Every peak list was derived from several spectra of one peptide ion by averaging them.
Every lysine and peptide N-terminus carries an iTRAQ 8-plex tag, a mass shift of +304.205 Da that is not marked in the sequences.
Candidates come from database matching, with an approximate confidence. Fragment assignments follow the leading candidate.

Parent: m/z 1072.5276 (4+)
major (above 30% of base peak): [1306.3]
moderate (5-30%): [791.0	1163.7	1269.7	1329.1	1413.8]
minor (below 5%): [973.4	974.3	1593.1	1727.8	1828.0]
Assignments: 791.0 b12 2+ | 1727.8 b13 | 1163.7 b19 2+ | 1413.8 b24 2+ | 1269.7 b21-H2O 2+
Putative peptide: AEEGNTEAESEEFVAEIADTEGNVEEVVEAKPTR 60%

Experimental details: Sample: Arabidopsis thaliana. Fragmented using CID. The fragment scans are low resolution (about ±0.5 m/z).